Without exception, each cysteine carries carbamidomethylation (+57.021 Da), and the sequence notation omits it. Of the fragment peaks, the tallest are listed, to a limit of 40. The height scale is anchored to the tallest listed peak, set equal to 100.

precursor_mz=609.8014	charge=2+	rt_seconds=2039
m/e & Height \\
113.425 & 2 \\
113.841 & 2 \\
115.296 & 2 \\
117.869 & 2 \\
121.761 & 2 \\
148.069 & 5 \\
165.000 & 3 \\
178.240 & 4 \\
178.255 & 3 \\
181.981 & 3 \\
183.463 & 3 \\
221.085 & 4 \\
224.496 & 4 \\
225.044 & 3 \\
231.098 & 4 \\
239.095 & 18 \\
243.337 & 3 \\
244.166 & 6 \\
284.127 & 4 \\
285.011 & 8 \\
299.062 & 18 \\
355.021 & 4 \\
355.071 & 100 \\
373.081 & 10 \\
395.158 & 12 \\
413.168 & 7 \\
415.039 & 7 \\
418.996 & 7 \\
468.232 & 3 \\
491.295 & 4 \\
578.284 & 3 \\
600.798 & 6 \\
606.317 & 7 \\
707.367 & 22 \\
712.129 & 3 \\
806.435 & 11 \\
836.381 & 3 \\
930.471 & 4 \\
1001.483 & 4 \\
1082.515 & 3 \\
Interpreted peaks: y4 = 491.295, y5 +D = 606.317, y6 +T = 707.367, y7 +V = 806.435, b3 +(pyro)-QAT = 284.127, b4 +E = 413.168, b4-H2O = 395.158, precursor-H2O++ = 600.798
Candidate: (pyro)-QATEVTDSTRK, probability 99%
Mods: cyclisation to pyroglutamate on the N-terminus; Chemical formula: C49H83N15O21; Monoisotopic mass: 1217.5888 Da; Precursor mass error: -0.4 ppm; Source protein: phenylalanine--tRNA ligase (fars-1, Q9GYS8); Position in protein: 185-195; Taxon: Caenorhabditis elegans; Observed mass: 1217.588 Da

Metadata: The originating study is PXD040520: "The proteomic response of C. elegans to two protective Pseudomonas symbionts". The sample under study is from Caenorhabditis elegans. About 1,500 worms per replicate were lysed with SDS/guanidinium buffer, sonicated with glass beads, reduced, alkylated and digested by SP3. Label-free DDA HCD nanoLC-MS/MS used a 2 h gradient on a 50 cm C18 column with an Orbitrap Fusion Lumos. Conditions of this sample: material: whole body; genotype: wild type; treatment: Escherichia coli OP50 (control); time: 12 h post L4 (young adult); medium: peptone-free medium plates. The peptides come from proteins digested with trypsin. Instrument and fragmentation method: Orbitrap Fusion Lumos, HCD.